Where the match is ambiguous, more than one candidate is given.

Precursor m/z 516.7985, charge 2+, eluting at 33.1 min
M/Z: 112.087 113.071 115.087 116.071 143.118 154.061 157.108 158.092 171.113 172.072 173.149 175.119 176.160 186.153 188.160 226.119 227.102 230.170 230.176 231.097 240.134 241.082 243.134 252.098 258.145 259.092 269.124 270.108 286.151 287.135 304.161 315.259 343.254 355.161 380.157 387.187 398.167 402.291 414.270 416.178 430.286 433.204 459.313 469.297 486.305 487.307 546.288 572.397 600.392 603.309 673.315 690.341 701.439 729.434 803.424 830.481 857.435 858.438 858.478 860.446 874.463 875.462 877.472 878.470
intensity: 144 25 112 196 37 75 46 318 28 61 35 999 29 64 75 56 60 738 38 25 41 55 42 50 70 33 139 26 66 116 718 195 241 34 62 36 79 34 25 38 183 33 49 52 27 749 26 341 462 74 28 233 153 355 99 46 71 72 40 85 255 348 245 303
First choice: [TMT6plex]-LSGIEER
Assignment confidence: firm, 99%
Modifications: a TMT 6/10/11-plex tag on the N-terminus
Mass error: +1.0 ppm
Matched intensity: 71%
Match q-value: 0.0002
Protein match: Spectrin beta chain, non-erythrocytic 1 (SPTBN1, Q01082)
Observed mass: 1031.582 Da
Order not fixed by the main ion series: none
Peak labels: [(175.12, "y(1) +R"), (304.16, "y(2) +E"), (433.20, "y(3) +E"), (546.29, "y(4) +I"), (603.31, "y(5) +G"), (690.34, "y(6) +S"), (343.25, "b(1) +[TMT6plex]-L"), (430.29, "b(2) +S"), (487.31, "b(3) +G"), (600.39, "b(4) +I"), (729.43, "b(5) +E"), (858.48, "b(6) +E"), (157.11, "y(1)-H2O"), (158.09, "y(1)-NH3"), (286.15, "y(2)-H2O"), (287.14, "y(2)-NH3"), (416.18, "y(3)-NH3"), (673.32, "y(6)-NH3"), (469.30, "b(3)-H2O"), (315.26, "a(1)"), (402.29, "a(2)"), (459.31, "a(3)"), (572.40, "a(4)"), (701.44, "a(5)"), (830.48, "a(6)"), (143.12, "int. GI-CO"), (171.11, "int. GI"), (231.10, "int. EE-CO"), (240.13, "int. SGI-H2O"), (241.08, "int. EE-H2O"), (243.13, "int. IE"), (258.15, "int. SGI"), (259.09, "int. EE"), (387.19, "int. SGIE"), (112.09, "imm. R-NH3"), (230.17, "intact tag")]

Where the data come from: The biological material was derived from Homo sapiens. Recorded for this sample: run type: fraction series; material: cells; fraction: 2. Digestion: trypsin. Fragment spectra were generated by HCD and measured on Q Exactive HF.